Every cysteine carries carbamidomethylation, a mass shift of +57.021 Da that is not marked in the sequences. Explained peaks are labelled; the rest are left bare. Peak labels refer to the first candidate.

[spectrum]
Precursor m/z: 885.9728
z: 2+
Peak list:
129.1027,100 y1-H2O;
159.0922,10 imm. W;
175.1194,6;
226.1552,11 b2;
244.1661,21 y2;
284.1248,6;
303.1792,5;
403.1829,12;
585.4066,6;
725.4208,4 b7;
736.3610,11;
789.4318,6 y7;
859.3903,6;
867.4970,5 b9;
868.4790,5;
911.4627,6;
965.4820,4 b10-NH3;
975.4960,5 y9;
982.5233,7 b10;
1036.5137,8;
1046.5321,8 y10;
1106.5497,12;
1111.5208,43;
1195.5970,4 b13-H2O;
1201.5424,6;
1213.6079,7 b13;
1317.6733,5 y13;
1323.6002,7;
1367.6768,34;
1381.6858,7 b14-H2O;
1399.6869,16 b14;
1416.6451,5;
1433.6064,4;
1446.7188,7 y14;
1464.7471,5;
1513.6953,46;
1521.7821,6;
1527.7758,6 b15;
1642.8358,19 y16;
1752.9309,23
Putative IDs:
1) KPVEGTLAADGSSWKPK: almost certain, 99%
Mods: none | Chemical formula: C79H127N21O25 | Monoisotopic mass: 1769.9312 Da | Precursor error: -0.1 ppm | Share of listed intensity explained: 49% | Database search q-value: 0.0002 | Protein's organism: Streptomyces rimosus | Neutral mass: 1769.931 Da | Residues the ladder does not order: G5-L7, G11-S13, P16-K17

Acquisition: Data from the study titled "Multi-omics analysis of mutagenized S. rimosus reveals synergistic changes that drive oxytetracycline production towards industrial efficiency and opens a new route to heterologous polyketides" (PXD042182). Taxonomy: Streptomyces rimosus subsp. rimosus. The peptides result from digestion with trypsin. Spectra were acquired on Q Exactive HF. Multiply charged fragments may be listed at their singly charged m/z, since the data were charge-deconvoluted.